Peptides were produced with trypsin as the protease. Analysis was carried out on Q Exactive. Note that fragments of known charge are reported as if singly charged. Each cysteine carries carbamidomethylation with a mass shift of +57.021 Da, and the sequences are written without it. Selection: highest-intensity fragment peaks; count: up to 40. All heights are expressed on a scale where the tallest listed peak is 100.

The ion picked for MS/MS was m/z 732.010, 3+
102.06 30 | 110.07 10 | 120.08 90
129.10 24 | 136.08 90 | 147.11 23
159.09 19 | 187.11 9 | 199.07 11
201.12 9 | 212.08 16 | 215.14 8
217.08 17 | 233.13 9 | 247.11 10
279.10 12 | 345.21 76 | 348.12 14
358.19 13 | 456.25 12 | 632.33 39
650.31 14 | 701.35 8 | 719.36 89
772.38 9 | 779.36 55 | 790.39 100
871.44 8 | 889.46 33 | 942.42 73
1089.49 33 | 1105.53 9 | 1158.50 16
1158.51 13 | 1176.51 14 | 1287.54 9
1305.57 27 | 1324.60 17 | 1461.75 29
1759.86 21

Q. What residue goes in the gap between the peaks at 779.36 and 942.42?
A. The gap amounts to 163.06; the matching residue is tyrosine (Y) at residue mass 163.06.

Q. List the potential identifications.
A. KGSYDVEYFSEVASGTEPTK (prob. 99%)

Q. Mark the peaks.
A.
- imm. E, 102.06
- imm. F, 120.08
- y1-H2O, 129.10
- imm. Y, 136.08
- y1, 147.11
- internal SE-H2O, 199.07
- internal SE, 217.08
- internal YD, 279.10
- y3, 345.21
- y4-H2O, 456.25
- y6, 632.33
- b6, 650.31
- y7-H2O, 701.35
- y7, 719.36
- y8-H2O, 772.38
- b7, 779.36
- y8, 790.39
- y9, 889.46
- b8, 942.42
- b9, 1089.49
- y11, 1105.53
- b10-H2O, 1158.51
- b11, 1305.57

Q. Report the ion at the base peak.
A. It is y8 at m/z 790.39: the last 8 residues (ASGTEPTK), charge 1+.

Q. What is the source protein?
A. Paraflagellar rod component (Tb10.6k15.1510, Q38A81), residues 319 to 338.

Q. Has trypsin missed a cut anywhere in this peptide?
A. 1: after K1.